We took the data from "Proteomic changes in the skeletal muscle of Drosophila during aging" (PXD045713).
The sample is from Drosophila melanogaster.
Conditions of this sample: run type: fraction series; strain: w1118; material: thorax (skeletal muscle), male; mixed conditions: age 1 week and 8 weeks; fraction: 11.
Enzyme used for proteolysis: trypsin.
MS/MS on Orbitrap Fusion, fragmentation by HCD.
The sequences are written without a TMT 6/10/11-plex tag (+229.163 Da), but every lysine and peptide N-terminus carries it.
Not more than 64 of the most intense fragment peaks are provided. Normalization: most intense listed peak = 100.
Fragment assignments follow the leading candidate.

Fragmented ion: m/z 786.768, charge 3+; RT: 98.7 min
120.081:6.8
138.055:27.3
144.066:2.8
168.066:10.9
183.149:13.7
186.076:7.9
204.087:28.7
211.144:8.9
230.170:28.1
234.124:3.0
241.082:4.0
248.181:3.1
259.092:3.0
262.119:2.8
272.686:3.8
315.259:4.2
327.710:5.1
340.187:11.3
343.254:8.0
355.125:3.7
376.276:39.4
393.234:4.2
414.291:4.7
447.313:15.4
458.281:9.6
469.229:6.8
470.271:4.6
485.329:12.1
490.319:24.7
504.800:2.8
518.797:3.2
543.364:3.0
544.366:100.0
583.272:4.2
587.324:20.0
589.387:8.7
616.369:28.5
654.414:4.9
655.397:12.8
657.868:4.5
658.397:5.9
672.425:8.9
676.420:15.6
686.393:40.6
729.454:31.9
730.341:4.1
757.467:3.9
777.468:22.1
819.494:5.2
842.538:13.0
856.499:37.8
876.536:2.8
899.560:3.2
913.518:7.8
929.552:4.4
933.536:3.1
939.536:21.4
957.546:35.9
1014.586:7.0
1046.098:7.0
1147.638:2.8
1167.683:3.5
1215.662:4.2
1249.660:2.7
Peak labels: 376.276 y1 +K, 447.313 y2 +A, 544.366 y3 +P, 272.686 y3 2+, 672.425 y4 +Q, 819.494 y5 +F, 933.536 y6 +N, 343.254 b1 +I, 458.281 b2 +D, 587.324 b3 +E, 686.393 b4 +V, 856.499 b6 +VA, 957.546 b7 +T, 1167.683 b9 +PI, 654.414 y4-H2O, 655.397 y4-NH3, 939.536 b7-H2O, 315.259 a1, 658.397 a4, 929.552 a7, 183.149 int PI-CO, 211.144 int PI, 234.124 int NF-CO, 241.082 int EE-H2O, 259.092 int EE, 262.119 int NF, 340.187 int PIE, 469.229 int PIEE, 583.272 int PIEEN, 730.341 int PIEENF, 120.081 F immonium, 230.170 intact tag
First choice: IDEVVATPIEENFQPAK
ID confidence: 99%
Formula: C101[13C]8H174N22[15N]2O33
Monoisotopic mass: 2357.2884 Da
Share of listed intensity explained: 60%
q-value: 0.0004
Observed mass: 2357.282 Da
Order taken from the database: V5-A6, P8-I9